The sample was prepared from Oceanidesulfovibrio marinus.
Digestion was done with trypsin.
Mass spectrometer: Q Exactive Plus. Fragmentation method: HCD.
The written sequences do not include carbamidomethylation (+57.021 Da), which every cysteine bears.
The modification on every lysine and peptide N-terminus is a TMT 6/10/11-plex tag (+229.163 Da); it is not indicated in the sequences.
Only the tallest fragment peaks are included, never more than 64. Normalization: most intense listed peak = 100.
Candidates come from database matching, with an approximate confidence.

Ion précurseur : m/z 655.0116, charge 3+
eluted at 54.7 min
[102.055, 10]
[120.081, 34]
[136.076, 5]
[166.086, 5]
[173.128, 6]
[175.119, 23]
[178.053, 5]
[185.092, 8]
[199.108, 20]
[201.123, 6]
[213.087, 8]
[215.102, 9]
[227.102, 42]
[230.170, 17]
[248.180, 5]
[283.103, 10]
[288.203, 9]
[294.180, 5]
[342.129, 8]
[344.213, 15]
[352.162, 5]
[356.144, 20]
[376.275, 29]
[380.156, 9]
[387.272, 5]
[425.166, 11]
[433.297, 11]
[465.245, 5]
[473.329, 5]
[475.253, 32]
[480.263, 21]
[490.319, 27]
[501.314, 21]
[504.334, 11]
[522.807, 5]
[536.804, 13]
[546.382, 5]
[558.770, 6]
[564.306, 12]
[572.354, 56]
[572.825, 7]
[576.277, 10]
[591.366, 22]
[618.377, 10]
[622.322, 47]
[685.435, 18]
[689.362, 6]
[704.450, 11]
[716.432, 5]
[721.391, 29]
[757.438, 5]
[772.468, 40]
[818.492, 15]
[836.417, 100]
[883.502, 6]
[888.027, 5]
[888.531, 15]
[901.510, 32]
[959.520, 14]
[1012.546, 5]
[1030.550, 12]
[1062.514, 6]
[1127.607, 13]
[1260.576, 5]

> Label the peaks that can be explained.
175.119: y_1 +R | 288.203: y_2 +L | 387.272: y_3 +V | 501.314: y_4 +N | 572.354: y_5 +A | 685.435: y_6 +L | 772.468: y_7 +S | 901.510: y_8 +E | 1030.550: y_9 +E | 1127.607: y_10 +P | 564.306: y_10++ | 344.213: b_1 +N | 475.253: b_2 +M | 622.322: b_3 +F | 721.391: b_4 +V | 836.417: b_5 +D | 1062.514: b_7 +PE | 883.502: y_8-H2O | 1012.546: y_9-H2O | 1260.576: b_9-H2O | 173.128: int SL-CO | 185.092: int DP-CO | 199.108: int PE-CO | 201.123: int SL | 213.087: int DP | 215.102: int VD | 227.102: int PE | 342.129: int DPE | 356.144: int PEE | 102.055: imm(E) | 120.081: imm(F) | 230.170: tag ion

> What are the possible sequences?
NMFVDPEESLANVLR
How sure: 99%

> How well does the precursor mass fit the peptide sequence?
The deviation from the calculated m/z of 655.0101 is +2.4 ppm.